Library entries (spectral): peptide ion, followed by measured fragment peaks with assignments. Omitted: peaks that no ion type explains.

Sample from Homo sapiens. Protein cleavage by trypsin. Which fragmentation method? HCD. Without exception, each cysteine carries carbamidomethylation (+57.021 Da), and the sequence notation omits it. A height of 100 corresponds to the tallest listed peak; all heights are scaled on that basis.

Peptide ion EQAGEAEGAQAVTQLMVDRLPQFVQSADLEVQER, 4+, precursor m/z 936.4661
257.125(8.1) [QAG internal]
258.109(56.9) [b2]
304.162(11.7) [y2]
311.135(41.9) [b3-H2O]
328.161(6.8) [GAQA internal]
329.145(21.2) [b3]
343.199(6.3) [TQL internal]
368.157(25.4) [b4-H2O]
369.137(8.7) [b4-NH3]
373.187(25.2) [PQF internal]
386.170(7.8) [b4]
432.221(24.9) [y3]
472.259(12.5) [QLMV internal]
497.199(35.1) [b5-H2O]
502.246(6.7) [MVDR internal]
515.207(16.7) [b5]
531.289(46.1) [y4]
568.236(20.7) [b6-H2O]
578.785(10.1) [y10-H2O(2+)]
586.246(17.1) [b6]
600.315(8.7) [PQFVQ internal]
660.332(50.2) [y5]
697.278(12.2) [b7-H2O]
715.289(16.4) [b7]
754.300(9.5) [b8-H2O]
772.307(9.7) [b8]
773.419(61.3) [y6]
823.416(12.0) [y14(2+)]
825.333(11.0) [b9-H2O]
843.347(14.7) [b9]
888.443(79.9) [y7]
958.005(9.9) [y16(2+)]
958.512(17.3) [y16(2+) M+1]
959.483(57.7) [y8]
971.405(16.0) [b10]
1015.523(11.5) [y17(2+)]
1024.434(19.2) [b11-H2O]
1028.515(6.4) [y9-H2O]
1042.444(27.4) [b11]
1046.513(100.0) [y9]
1065.056(20.7) [y18(2+)]
1123.505(7.8) [b12-H2O]
1130.582(39.6) [y19(2+)]
1141.514(16.7) [b12]
1156.569(15.0) [y10-H2O]
1157.548(31.0) [y10-NH3]
1174.572(74.2) [y10]
1178.590(6.6) [y20-NH3(2+)]
1187.125(20.3) [y20(2+)]
1242.629(8.7) [y21-NH3(2+)]
1251.143(8.7) [y21(2+)]
1273.637(18.9) [y11]
1301.672(23.3) [y22(2+)]
1420.707(10.0) [y12]
1645.809(6.7) [y14]
Est. probability: 99%

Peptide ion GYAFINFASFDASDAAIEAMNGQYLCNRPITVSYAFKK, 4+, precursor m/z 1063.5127
292.129(58.6) [b3]
314.172(10.8) [AIE internal]
333.156(10.6) [NFA internal]
375.203(12.1) [FIN internal]
411.202(18.5) [a4]
439.196(36.3) [b4]
524.287(18.2) [a5]
552.281(32.0) [b5]
792.421(20.4) [y13(2+)]
796.372(14.0) [b7-NH3]
813.393(15.2) [b7]
848.963(11.5) [y14(2+)]
884.423(18.9) [b8]
930.489(22.3) [y15(2+)]
971.473(10.5) [b9]
994.521(15.2) [y16(2+)]
1023.036(47.3) [y17(2+)]
1071.539(10.1) [y18-NH3(2+)]
1080.057(63.4) [y18(2+)]
1145.573(73.9) [y19(2+)]
1172.597(10.0) [y20-NH3(2+)]
1181.100(55.1) [y20(2+)]
1181.599(99.4) [y20(2+) M+1]
1195.907(9.0) [y32(3+)]
1233.911(13.8) [y33(3+)]
1236.611(15.0) [y21-H2O(2+)]
1245.624(100.0) [y21(2+)]
1271.620(10.9) [y34(3+)]
1293.644(11.2) [y22-NH3(2+)]
1302.165(39.7) [y22(2+)]
1337.695(30.2) [y23(2+)]
1373.202(13.8) [y24(2+)]
1430.705(20.8) [y25(2+)]
1474.225(18.1) [y26(2+)]
1509.733(9.4) [y27(2+)]
1648.728(26.1) [b16]
1684.301(16.5) [y30(2+)]
1719.833(9.5) [y31(2+)]
Est. probability: 99%

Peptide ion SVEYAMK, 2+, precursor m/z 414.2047
102.056(3.0) [E immonium]
104.054(4.3) [M immonium]
129.103(24.3) [y1-H2O]
130.087(7.7) [y1-NH3]
136.076(6.7) [Y immonium]
147.113(14.4) [y1]
159.114(100.0) [a2]
169.098(1.0) [b2-H2O]
187.109(16.5) [b2]
201.124(3.4) [VE-CO internal]
229.119(1.3) [VE internal]
235.109(2.6) [YA internal]
260.144(3.0) [y2-H2O]
265.119(3.9) [EY-CO internal]
275.104(1.5) [EY-H2O internal]
278.154(14.9) [y2]
293.115(7.2) [EY internal]
346.141(7.5) [EYA-H2O internal]
349.192(13.3) [y3]
364.152(16.5) [EYA internal]
512.256(13.4) [y4]
623.288(14.3) [y5-H2O]
641.299(38.7) [y5]
740.368(3.8) [y6]
Est. probability: 99%

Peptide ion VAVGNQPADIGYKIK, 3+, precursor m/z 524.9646
101.072(29.6) [Q immonium]
129.103(100.0) [y1-H2O]
130.087(20.5) [y1-NH3]
136.076(39.1) [Y immonium]
143.118(81.9) [a2]
147.113(37.8) [y1]
171.113(62.7) [b2]
228.135(10.0) [AVG internal]
242.187(3.7) [a3]
260.197(17.3) [y2]
270.181(4.4) [b3]
271.141(12.1) [VGN internal]
284.124(7.6) [PAD internal]
286.142(4.1) [DIG internal]
300.130(12.4) [GNQ internal]
388.294(7.5) [y3]
399.198(12.0) [VGNQ internal]
502.793(10.7) [y9(2+)]
551.360(3.6) [y4]
552.280(3.8) [b6-NH3]
557.815(8.8) [y10-H2O(2+)]
558.311(14.1) [y10-NH3(2+)]
569.301(12.5) [b6]
608.380(26.2) [y5]
652.354(10.1) [y12(2+)]
701.879(3.9) [y13(2+)]
721.459(17.9) [y6]
836.483(19.3) [y7]
907.518(10.8) [y8]
1004.579(69.0) [y9]
1115.611(4.2) [y10-NH3]
Est. probability: 99%